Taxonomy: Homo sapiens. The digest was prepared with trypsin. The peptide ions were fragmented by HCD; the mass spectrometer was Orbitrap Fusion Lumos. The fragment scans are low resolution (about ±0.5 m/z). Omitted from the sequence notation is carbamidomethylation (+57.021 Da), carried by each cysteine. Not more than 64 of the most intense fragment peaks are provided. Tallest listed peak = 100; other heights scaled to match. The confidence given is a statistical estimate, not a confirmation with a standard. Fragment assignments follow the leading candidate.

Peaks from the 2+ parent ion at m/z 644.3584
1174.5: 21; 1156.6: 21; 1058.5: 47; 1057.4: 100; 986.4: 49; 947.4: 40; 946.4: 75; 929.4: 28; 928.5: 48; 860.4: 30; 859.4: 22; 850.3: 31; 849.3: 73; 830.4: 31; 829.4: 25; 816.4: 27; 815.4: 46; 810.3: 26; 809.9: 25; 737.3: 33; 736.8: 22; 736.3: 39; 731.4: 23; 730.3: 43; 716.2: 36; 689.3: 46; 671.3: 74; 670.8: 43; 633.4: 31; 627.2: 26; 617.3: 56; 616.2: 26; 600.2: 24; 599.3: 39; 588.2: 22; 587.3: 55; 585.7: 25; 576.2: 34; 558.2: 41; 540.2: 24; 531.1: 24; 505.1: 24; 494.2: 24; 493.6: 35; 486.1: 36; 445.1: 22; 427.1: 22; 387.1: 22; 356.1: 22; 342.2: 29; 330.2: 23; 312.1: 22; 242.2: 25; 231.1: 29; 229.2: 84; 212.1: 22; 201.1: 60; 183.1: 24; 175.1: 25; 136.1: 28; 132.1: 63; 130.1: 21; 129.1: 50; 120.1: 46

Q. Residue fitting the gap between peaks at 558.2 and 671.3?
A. Measured gap 113.1 versus residue mass 113.1: a match to leucine or isoleucine (L/I).

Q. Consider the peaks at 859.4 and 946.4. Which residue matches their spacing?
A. Subtraction gives 87.0, which matches the residue mass of serine (S) (87.0).

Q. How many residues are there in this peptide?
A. 11 residues long.

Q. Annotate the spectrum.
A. 132.1: y1; 231.1: y2; 617.3: y5; 730.3: y6; 859.4: y7; 946.4: y8; 1174.5: y10; 229.2: b2; 342.2: b3; 558.2: b5; 671.3: b6; 928.5: b8; 1057.4: b9; 1156.6: b10; 540.2: b5-H2O; 201.1: a2; 731.4: y6 iso1; 947.4: y8 iso1; 1058.5: b9 iso1

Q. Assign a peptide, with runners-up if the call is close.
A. LDISEIKEEVL
Certainty: 99%
Also possible: none in contention

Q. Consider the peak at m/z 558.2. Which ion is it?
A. The peak at m/z 558.2 belongs to b5, i.e. the first 5 residues (LDISE), charge 1+.

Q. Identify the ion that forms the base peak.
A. The annotation at m/z 1057.4 is b9, which stands for the first 9 residues (LDISEIKEE), charge 1+.